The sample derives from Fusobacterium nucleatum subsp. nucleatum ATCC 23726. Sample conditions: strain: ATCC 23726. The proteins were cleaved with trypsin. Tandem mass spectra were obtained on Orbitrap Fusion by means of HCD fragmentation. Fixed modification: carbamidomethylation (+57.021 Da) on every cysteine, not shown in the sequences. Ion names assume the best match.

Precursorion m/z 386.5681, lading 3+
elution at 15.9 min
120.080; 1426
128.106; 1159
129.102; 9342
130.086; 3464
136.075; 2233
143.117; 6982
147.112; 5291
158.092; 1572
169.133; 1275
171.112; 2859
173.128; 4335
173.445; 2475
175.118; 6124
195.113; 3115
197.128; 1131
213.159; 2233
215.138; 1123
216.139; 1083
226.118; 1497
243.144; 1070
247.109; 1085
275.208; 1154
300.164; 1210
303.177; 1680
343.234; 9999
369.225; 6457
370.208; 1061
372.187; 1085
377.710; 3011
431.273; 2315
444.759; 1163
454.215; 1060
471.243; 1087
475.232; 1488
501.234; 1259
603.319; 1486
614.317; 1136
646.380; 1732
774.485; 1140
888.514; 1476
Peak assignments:
y1 147.112
y2 275.208
y5 646.380
y6 774.485
y7 888.514
y7 2+ 444.759
b2 171.112
y1-H2O 129.102
y1-NH3 130.086
a2 143.117
NKE internal 372.187
Interpretation: VAVNKEEIKK - confident
Modified residues: none; Calculated monoisotopic mass: 1156.6816 Da; Matched intensity: 35%; Bond coverage: 6 of 9; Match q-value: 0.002; Species: Fusobacterium nucleatum; Order not fixed by the main ion series: V1-A2, E6-I8